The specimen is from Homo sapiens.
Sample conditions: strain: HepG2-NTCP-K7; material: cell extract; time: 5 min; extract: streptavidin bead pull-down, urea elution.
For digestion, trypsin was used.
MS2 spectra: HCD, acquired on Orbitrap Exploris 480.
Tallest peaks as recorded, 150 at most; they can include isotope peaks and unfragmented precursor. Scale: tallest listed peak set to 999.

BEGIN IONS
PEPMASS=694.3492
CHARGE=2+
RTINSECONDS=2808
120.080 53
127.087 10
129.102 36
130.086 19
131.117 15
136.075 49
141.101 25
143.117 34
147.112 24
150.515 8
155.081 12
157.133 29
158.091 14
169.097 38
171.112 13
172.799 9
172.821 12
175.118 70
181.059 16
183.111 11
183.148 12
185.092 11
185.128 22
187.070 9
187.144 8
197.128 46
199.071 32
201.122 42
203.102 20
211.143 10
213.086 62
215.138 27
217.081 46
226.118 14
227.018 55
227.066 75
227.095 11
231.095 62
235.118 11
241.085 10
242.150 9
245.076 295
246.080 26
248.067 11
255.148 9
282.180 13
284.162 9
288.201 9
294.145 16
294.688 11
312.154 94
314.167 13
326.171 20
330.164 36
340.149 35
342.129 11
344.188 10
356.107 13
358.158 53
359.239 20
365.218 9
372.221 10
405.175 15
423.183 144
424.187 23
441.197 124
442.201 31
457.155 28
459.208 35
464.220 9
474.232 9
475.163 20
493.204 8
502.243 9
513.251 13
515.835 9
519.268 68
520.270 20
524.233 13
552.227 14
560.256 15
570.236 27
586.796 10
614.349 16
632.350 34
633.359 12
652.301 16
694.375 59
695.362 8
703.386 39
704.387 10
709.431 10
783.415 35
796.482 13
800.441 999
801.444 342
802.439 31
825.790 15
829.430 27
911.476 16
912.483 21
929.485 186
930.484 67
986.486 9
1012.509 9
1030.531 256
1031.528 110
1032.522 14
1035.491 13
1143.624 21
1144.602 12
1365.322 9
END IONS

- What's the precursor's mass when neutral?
  That works out to 1386.684 Da: (m/z − 1.00728) × 2.

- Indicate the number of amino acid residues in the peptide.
  Number of residues: 12.

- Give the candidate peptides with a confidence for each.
  EDITEPAIC(cam)ALR
Estimated probability: 99%

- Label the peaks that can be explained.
  141.101 (PA-CO internal) | 157.133 (AI-CO internal) | 158.091 (y1-NH3) | 169.097 (PA internal) | 175.118 (y1) | 185.128 (AI internal) | 187.144 (IT-CO internal) | 197.128 (IT-H2O internal) | 203.102 (TE-CO internal) | 213.086 (TE-H2O internal) | 215.138 (IT internal) | 217.081 (a2) | 227.066 (b2-H2O) | 231.095 (TE internal) | 245.076 (b2) | 246.080 (b2 M+1) | 282.180 (PAI internal) | 288.201 (y2) | 330.164 (a3) | 340.149 (b3-H2O) | 358.158 (b3) | 359.239 (y3) | 441.197 (b4-H2O) | 442.201 (b4-H2O M+1) | 459.208 (b4) | 502.243 (y4-NH3) | 519.268 (y4) | 520.270 (y4 M+1) | 570.236 (b5-H2O) | 632.350 (y5) | 633.359 (y5 M+1) | 703.386 (y6) | 704.387 (y6 M+1) | 783.415 (y7-NH3) | 800.441 (y7) | 801.444 (y7 M+1) | 911.476 (y8-H2O) | 929.485 (y8) | 930.484 (y8 M+1) | 1012.509 (y9-H2O) | 1030.531 (y9) | 1031.528 (y9 M+1) | 1143.624 (y10)

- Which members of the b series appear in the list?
  b2, b3 and b4.

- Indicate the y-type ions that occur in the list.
  y1, y2, y3, y4, y5, y6, y7, y8, y9 and y10.